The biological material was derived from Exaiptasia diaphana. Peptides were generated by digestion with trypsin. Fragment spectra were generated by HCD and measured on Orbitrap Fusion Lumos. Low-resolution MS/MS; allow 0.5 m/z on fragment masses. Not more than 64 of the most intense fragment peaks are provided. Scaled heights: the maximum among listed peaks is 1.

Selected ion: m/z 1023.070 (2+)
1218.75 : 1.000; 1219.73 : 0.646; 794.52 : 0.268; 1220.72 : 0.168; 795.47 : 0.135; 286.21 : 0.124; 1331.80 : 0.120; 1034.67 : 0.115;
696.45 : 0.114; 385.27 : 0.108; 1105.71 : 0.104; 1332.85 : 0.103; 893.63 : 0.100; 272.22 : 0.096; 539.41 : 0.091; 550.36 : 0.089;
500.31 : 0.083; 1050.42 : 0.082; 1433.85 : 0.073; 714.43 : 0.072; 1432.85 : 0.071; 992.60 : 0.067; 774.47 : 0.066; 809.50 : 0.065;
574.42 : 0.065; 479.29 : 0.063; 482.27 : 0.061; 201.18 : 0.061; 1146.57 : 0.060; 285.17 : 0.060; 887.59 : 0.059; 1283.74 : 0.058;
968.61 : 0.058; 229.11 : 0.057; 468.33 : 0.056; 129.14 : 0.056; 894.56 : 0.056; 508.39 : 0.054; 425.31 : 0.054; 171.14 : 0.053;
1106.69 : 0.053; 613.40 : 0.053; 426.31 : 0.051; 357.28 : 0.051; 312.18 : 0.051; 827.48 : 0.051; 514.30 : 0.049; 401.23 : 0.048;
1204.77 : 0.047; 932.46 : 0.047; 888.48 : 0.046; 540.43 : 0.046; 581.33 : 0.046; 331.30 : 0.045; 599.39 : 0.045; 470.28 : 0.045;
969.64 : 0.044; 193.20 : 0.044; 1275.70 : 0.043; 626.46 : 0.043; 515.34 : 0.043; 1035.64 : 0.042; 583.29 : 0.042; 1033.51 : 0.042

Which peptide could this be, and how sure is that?
DLGVDLTLPEVVPASPGIPR - 99%

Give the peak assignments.
201.18 a2 | 229.11 b2 | 272.22 y2 | 286.21 b3 | 357.28 a4 | 385.27 b4 or y3 | 425.31 y4-NH3 | 482.27 b5-H2O | 500.31 b5 | 539.41 y5 | 613.40 b6 | 626.46 y6 | 696.45 b7-H2O | 714.43 b7 | 794.52 y8 | 795.47 y8 iso1 | 809.50 b8-H2O | 827.48 b8 | 893.63 y9 | 894.56 y9 iso1 | 992.60 y10 | 1218.75 y12 | 1219.73 y12 iso1 | 1331.80 y13 | 1332.85 y13 iso1 | 1432.85 y14 | 1433.85 y14 iso1